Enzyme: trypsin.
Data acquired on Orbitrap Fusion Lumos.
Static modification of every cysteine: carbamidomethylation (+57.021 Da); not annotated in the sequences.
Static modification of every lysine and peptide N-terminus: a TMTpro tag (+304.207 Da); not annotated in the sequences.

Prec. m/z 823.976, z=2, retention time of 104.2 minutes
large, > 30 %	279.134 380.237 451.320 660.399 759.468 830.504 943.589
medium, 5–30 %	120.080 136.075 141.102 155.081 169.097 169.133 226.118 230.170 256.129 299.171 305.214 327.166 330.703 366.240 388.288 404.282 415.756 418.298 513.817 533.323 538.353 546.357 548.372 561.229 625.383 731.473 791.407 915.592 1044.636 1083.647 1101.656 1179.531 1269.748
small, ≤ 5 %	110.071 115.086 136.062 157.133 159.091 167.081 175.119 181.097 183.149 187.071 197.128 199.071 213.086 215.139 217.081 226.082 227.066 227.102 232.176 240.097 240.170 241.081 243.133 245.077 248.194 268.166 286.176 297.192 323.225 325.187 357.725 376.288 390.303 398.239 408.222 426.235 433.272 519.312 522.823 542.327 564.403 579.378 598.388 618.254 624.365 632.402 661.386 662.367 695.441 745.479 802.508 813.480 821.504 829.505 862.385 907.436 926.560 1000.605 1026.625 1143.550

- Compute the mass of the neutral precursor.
  From (m/z − 1.00728) × 2 we get 1645.937 Da.

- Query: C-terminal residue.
  Tyrosine, written Y.

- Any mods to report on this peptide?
  No, none to report.

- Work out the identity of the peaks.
  279.13 is y2, 418.30 is b1, 546.36 is b2, 660.40 is b3, 759.47 is b4, 830.50 is b5, 943.59 is b6, 1044.64 is b7, 1101.66 is b8, 1269.75 is b10, 813.48 is b5-17, 926.56 is b6-17, 1026.63 is b7-18, 1083.65 is b8-18, 390.30 is a1, 632.40 is a3, 731.47 is a4, 802.51 is a5, 915.59 is a6, 141.10 is internal PA-28, 155.08 is internal GP, 169.10 is internal PA, 169.13 is internal VP-28, 197.13 is internal VP, 215.14 is internal IT, 226.12 is internal GPA, 256.13 is internal TGP, 268.17 is internal PAV, 286.18 is internal AIT, 325.19 is internal GPAV, 327.17 is internal TGPA, 398.24 is internal NVAI, 136.08 is Y immonium, 305.21 is cleaved tag

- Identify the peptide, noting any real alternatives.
  LQNVAITGPAVPY, probability 0.99

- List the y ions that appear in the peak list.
  y2.

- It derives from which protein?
  E3 ubiquitin-protein ligase NEDD4 (Nedd4, P46935), residues 493 to 505.

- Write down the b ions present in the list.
  b1, b2, b3, b4, b5, b6, b7, b8 and b10.